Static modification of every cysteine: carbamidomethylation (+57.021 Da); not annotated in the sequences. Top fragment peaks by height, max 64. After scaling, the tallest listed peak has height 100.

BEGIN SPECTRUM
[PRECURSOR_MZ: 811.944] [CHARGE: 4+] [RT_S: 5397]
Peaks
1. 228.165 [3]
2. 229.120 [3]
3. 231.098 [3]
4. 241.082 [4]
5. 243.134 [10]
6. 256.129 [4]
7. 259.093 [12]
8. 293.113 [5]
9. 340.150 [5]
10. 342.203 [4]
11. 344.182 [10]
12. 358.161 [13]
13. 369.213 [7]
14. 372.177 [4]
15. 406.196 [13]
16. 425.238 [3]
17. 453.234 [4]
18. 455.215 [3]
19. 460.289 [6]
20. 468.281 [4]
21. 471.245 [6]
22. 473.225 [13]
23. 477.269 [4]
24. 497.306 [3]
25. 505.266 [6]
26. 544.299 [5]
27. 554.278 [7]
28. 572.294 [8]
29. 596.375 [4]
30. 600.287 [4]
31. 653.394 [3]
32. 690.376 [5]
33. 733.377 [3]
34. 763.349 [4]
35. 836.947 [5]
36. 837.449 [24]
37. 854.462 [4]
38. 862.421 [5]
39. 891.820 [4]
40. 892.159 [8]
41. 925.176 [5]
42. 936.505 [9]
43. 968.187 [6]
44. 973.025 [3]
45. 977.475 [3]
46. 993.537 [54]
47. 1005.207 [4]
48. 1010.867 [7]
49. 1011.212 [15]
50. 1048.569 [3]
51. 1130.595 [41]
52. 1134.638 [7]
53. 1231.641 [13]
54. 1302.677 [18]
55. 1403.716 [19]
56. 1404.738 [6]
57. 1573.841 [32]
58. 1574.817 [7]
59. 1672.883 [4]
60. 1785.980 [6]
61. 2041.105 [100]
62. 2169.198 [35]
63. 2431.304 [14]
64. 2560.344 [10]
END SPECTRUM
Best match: TLEEVIEYVKPSALVGLTATHGVFTESVVR
ID confidence: secure
Monoisotopic mass: 3243.7391 Da; Intensity explained: 86%; Backbone bonds with an ion: 22 of 29; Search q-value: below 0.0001; Protein match: Malic enzyme (SMACR_02528, A0A8S8ZTS4); Protein positions: 659-688; Measured neutral mass: 3243.747 Da
Fragment matches: int EV at 229.120, int TE at 231.098, int EE-H2O at 241.082, int LE at 243.134, int PSA at 256.129, int EE at 259.093, int EY at 293.113, int EEV-H2O at 340.150, int EVI at 342.203, b(3)+ at 344.182, int EEV at 358.161, int PSAL at 369.213, int LEE at 372.177, int IEY at 406.196, b(4)-H2O+ at 455.215, y(4)+ at 460.289, int PSALV at 468.281, int LEEV at 471.245, b(4)+ at 473.225, int VIEY at 505.266, a(5)+ at 544.299, b(5)-H2O+ at 554.278, b(5)+ at 572.294, y(6)+ at 690.376, y(16)++ at 836.947, y(7)+ at 837.449, y(25)+++ at 891.820, y(25)+++ isotope at 892.159, y(8)+ at 936.505, b(8)+ at 977.475, y(9)+ at 993.537, y(28)+++ at 1010.867, y(29)+++ at 1048.569, y(10)+ at 1130.595, y(22)++ at 1134.638, y(11)+ at 1231.641, y(12)+ at 1302.677, y(13)+ at 1403.716, y(15)+ at 1573.841, y(16)+ at 1672.883, y(17)+ at 1785.980, y(20)+ at 2041.105, y(21)+ at 2169.198, y(23)+ at 2431.304, y(24)+ at 2560.344

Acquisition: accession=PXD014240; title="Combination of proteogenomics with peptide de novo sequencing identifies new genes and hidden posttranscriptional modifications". Sample source (organism): Sordaria macrospora. The sample: strain: R19027 (wild type); genotype: wild type; genome: PRJNA391581; material: mycelium; time: 7 days; medium: BMM liquid medium; method: trypsin digestion, pH 8. The enzyme used for digestion was trypsin.